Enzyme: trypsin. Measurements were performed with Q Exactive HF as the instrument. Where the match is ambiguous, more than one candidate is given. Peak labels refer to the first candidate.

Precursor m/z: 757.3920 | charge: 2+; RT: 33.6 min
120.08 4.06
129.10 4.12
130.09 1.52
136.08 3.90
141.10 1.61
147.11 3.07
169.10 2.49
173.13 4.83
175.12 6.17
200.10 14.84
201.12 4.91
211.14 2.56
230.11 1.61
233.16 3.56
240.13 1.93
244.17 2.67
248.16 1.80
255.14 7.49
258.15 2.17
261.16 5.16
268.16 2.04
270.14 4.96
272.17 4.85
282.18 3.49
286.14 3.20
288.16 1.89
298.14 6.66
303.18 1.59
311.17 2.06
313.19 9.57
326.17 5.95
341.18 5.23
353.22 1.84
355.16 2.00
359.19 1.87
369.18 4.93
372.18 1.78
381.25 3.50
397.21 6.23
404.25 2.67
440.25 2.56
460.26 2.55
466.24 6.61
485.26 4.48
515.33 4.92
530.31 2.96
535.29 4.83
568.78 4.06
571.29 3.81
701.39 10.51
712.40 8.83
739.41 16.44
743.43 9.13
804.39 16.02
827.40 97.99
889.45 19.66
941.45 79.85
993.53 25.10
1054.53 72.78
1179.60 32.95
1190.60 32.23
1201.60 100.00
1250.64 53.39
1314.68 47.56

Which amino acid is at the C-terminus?
R, arginine.

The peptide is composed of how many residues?
The peptide is 12 residues long.

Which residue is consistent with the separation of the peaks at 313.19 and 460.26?
The match is phenylalanine (F): gap 147.07, residue mass 147.07.

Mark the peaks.
175.12 = y1 +R; 303.18 = y2 +Q; 466.24 = y3 +Y; 827.40 = y6 +PTY; 941.45 = y7 +N; 1054.53 = y8 +L; 1201.60 = y9 +F; 1314.68 = y10 +I; 200.10 = b2 +AQ; 313.19 = b3 +I; 460.26 = b4 +F; 233.16 = IF-CO internal; 261.16 = IF internal; 120.08 = immonium F; 136.08 = immonium Y

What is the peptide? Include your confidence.
AQIFLNPTYYQR
Confidence: high, 99%

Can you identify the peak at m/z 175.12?
Peak at m/z 175.12, assigned y1: the last residue (R), charge 1+.

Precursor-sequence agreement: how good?
We calculate m/z 757.3935, so the error is -2.0 ppm.